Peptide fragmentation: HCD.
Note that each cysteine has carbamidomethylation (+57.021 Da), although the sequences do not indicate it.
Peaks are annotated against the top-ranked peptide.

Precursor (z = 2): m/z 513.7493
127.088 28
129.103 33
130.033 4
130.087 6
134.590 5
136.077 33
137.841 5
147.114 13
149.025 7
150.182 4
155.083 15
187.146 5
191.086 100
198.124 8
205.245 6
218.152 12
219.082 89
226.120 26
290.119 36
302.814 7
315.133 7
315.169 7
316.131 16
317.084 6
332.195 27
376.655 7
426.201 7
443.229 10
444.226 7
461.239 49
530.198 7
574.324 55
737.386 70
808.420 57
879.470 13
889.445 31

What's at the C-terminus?
It is lysine (K).

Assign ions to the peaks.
{"y1-H2O": 129.103, "y1-NH3": 130.087, "immonium Y": 136.077, "y1": 147.114, "b2-CH4SO": 155.083, "a2": 191.086, "y2": 218.152, "b2": 219.082, "b3-CH4SO": 226.120, "b3": 290.119, "int. ENA": 315.133, "y3-NH3": 315.169, "y3": 332.195, "y4-H2O": 443.229, "y4": 461.239, "y5": 574.324, "y6": 737.386, "y7": 808.420, "y8": 879.470}

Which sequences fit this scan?
1) M[Oxidation]AAYIENAK, 99%